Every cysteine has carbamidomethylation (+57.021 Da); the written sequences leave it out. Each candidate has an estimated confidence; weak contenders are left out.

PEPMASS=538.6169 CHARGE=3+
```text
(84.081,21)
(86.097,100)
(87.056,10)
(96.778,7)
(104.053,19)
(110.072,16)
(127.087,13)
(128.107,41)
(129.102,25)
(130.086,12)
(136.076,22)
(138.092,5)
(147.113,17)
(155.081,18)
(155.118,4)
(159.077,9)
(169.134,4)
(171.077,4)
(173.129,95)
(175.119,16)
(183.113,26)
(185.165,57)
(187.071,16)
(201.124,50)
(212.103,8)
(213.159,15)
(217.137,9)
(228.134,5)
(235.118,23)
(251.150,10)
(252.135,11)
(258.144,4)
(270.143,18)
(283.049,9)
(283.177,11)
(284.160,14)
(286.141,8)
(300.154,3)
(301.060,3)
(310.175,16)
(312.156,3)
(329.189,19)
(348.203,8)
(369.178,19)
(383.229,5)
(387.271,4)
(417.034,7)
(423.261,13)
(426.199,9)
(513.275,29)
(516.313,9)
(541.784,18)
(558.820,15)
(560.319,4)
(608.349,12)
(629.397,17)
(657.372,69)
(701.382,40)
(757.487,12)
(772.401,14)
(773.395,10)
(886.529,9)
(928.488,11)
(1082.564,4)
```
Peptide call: VTSLMGPGVDPHLYK
Reliability: 99%
PTMs: none; Molecular formula: C73H116N18O21S; Precursor mass error: +0.3 ppm; Explained intensity: 64%; Bond coverage: 10 of 14; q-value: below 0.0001; Protein's organism: Bacillus subtilis; Neutral mass: 1612.829 Da
Assigned peaks: 84.08 is imm. K-NH3, 86.10 is imm. L/I, 104.05 is imm. M, 110.07 is imm. H, 127.09 is internal-GP-CO, 129.10 is y1-H2O, 130.09 is y1-NH3, 136.08 is imm. Y, 147.11 is y1, 155.08 is internal-GP, 173.13 is a2, 183.11 is b2-H2O, 201.12 is b2, 212.10 is internal-GPG, 235.12 is internal-PH, 251.15 is internal-HL, 270.14 is b3-H2O, 310.18 is y2, 312.16 is internal-VDP, 329.19 is y5++, 348.20 is internal-PHL, 369.18 is internal-PGVD, 383.23 is b4-H2O, 423.26 is y3, 513.28 is y9++, 541.78 is y10++, 560.32 is y4, 657.37 is y5, 772.40 is y6, 928.49 is y8, 1082.56 is y10

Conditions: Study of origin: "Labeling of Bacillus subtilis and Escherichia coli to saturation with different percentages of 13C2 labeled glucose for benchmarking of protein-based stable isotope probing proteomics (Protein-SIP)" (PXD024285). Species in the dataset: Escherichia coli and Bacillus subtilis subsp. subtilis 6051-HGW. Recorded for this sample: strain: ATCC 6051; material: cells; medium: Bacillus minimal medium with glucose; treatment: glucose-2-13C labeling; dose: 0% 13C2 glucose (natural abundance). Proteolytic enzyme: trypsin. Mass spectrometer: Q Exactive Plus. Fragmentation method: HCD.